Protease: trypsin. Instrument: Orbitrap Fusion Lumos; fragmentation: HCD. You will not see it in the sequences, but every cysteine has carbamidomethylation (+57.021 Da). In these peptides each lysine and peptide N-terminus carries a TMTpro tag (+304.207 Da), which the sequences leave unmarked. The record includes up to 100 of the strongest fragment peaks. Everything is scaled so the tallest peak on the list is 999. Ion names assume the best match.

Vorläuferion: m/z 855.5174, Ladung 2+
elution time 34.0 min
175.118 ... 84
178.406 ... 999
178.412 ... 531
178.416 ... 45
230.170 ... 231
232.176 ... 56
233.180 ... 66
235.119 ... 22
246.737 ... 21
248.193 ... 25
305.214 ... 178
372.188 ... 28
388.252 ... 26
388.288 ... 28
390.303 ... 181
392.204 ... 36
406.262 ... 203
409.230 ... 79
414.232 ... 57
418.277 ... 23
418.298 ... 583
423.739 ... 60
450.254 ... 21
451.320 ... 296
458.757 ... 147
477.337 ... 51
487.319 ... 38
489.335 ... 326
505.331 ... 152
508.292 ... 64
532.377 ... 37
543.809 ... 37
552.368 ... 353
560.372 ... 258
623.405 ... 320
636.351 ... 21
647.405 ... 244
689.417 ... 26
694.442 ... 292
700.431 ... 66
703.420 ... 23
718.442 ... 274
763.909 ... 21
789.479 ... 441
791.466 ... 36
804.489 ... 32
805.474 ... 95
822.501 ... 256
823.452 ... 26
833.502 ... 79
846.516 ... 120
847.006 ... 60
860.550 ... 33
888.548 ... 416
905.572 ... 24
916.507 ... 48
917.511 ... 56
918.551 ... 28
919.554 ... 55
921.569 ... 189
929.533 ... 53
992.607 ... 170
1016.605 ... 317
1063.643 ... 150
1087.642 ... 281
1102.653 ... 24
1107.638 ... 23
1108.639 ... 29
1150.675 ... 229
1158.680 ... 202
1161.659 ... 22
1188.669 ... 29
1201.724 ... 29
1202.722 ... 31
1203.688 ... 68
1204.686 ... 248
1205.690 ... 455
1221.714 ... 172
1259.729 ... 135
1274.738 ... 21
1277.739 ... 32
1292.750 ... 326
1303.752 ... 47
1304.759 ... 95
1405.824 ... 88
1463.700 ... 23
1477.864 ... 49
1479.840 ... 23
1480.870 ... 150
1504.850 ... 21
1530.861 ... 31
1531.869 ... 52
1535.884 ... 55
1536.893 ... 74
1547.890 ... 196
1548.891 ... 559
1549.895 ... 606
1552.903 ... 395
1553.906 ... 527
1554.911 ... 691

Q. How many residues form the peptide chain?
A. Its length is 12 residues.

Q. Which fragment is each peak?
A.
mz,ion
305.21,tag ion
372.19,int. QAAT
390.30,a1
418.30,b1
451.32,y1
489.34,b2
532.38,a3
552.37,y2
560.37,b3
623.41,y3
647.41,b4
694.44,y4
700.43,b5-H2O
718.44,b5
789.48,b6
804.49,y5-H2O
805.47,y5-NH3
822.50,y5
846.52,parent-H2O++
847.01,parent-NH3++
860.55,a7
888.55,b7
921.57,y6
992.61,y7
1016.61,b8
1063.64,y8
1087.64,b9
1150.68,y9
1158.68,b10
1204.69,y10-NH3
1221.71,y10
1259.73,b11
1274.74,y11-H2O
1292.75,y11

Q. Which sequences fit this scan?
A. IAASAAVQAATK [0.90]

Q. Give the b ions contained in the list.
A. b1, b2, b3, b4, b5, b6, b7, b8, b9, b10 and b11.

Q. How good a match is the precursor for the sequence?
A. Calc. m/z 855.5239, error -7.6 ppm.

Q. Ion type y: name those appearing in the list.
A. y1, y2, y3, y4, y5, y6, y7, y8, y9, y10 and y11.

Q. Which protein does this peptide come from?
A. Receptor expression-enhancing protein 4 (REEP4, Q9H6H4), residues 128 to 139.